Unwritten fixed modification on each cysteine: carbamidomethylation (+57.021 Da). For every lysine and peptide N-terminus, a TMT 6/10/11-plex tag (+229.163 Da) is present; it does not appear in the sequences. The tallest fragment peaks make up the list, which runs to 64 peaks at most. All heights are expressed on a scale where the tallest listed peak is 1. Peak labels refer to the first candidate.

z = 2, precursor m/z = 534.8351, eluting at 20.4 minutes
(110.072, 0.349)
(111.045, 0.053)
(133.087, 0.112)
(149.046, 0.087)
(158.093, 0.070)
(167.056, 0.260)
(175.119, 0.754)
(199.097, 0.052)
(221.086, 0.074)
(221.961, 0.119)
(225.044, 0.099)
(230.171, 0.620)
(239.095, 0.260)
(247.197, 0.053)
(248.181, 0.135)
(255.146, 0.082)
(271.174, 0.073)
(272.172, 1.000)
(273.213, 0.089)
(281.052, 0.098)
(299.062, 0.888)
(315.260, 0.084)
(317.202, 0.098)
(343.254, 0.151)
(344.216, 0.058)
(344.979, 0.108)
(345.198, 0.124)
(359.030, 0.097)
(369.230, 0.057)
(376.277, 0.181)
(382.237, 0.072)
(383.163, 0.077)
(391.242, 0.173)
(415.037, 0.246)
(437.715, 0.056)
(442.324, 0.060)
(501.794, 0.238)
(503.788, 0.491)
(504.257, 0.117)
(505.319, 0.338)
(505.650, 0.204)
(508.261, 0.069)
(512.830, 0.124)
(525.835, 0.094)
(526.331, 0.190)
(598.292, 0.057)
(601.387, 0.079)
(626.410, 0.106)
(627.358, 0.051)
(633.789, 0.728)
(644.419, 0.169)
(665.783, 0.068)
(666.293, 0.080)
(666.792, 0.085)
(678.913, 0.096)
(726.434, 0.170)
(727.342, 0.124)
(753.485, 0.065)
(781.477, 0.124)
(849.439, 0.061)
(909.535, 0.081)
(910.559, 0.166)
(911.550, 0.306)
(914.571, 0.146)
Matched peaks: 110.072 (immonium H) | 158.093 (y1-17) | 175.119 (y1) | 230.171 (cleaved tag) | 255.146 (y4-17(2+)) | 271.174 (y2-17) | 315.260 (a1) | 343.254 (b1) | 382.237 (b5-18(2+)) | 391.242 (b5(2+)) | 442.324 (b2) | 525.835 (prec-18(2+)) | 526.331 (prec-17(2+)) | 626.410 (b4-18) | 627.358 (y5) | 644.419 (b4) | 753.485 (a5) | 781.477 (b5)
Possible peptides: {"IVTTHIR": "95%"}
Mods: only the fixed ones; Elemental formula: C45[13C]4H86N13[15N]O12; Error: -9.1 ppm; Protein's organism: Mus musculus; Measured neutral mass: 1067.656 Da

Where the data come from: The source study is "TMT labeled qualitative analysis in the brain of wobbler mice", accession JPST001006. The material is from Mus musculus. The sample: material: brain; tmt mix: wobbler and wild type; fraction: 12. enzyme=trypsin. Acquisition instrument: Q Exactive.